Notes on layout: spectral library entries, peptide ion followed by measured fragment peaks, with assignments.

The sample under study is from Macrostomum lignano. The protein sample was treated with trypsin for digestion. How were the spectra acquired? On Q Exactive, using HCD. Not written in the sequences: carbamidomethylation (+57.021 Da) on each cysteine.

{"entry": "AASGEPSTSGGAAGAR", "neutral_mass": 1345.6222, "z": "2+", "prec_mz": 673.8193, "peakList": [[931.461, 100, "y11"], [209.327, 34], [110.072, 22], [274.104, 16, "internal SGE"], [646.326, 15, "y8"], [747.373, 15, "y9"], [185.092, 13, "internal PS"], [175.119, 13, "y1"], [834.408, 12, "y10"], [466.233, 11, "y11++"], [345.141, 11, "internal ASGE"], [129.102, 10], [143.082, 10, "b2"], [559.295, 10, "y7"], [115.087, 10, "a2"], [416.177, 9, "b5"], [269.124, 9, "b4-H2O"], [145.061, 9, "internal SG"], [717.367, 8], [246.127, 8], [327.130, 8], [227.102, 8, "internal EP"], [398.167, 8, "b5-H2O"], [102.056, 7, "E immonium"], [157.097, 7, "internal PS-CO"], [1146.549, 7], [889.401, 7], [187.071, 7, "internal GE"], [287.136, 7, "b4"], [216.099, 7, "internal ASG"], [159.076, 6, "internal AS"], [349.071, 6], [371.156, 6, "internal SGEP"], [208.108, 6], [438.272, 6], [934.436, 6], [155.082, 6], [253.093, 6], [230.113, 6, "b3"], [172.108, 5], [788.399, 5], [201.087, 5], [256.092, 5, "internal SGE-H2O"], [875.430, 5], [143.118, 5], [303.177, 5, "y3"], [154.098, 5], [1072.501, 4], [258.108, 4], [370.172, 4], [300.119, 4], [209.315, 4], [1117.514, 4, "y13"], [962.464, 4], [268.130, 4], [820.415, 4], [536.758, 4], [314.134, 4, "internal EPS"], [819.413, 4], [171.113, 3], [388.183, 2, "a5"], [374.215, 2, "y4"], [1049.497, 2], [913.446, 2, "y11-H2O"], [719.344, 2], [130.050, 2], [182.093, 2], [254.113, 2], [112.087, 2, "R-NH3 immonium"], [209.092, 2, "internal EP-H2O"], [198.087, 2, "internal ASG-H2O"], [352.162, 2], [199.108, 2, "internal EP-CO"], [117.066, 2, "internal SG-CO"], [412.185, 2], [167.082, 2, "internal PS-H2O"], [200.103, 2, "internal GAA"], [353.145, 2], [914.435, 2, "y11-NH3"], [1204.549, 2, "y14"], [127.087, 2], [147.113, 2], [169.097, 2], [411.181, 2], [502.274, 2, "y6"], [141.102, 2], [159.113, 2], [933.437, 2], [1074.478, 2], [226.119, 2], [323.135, 1], [365.186, 1, "y9-H2O++"], [272.123, 1], [775.351, 1], [1120.596, 1], [212.103, 1, "b3-H2O"], [296.125, 1, "internal EPS-H2O"], [246.108, 1, "internal TSG"], [162.087, 1], [1071.500, 1]]}
Probability correct: 0.99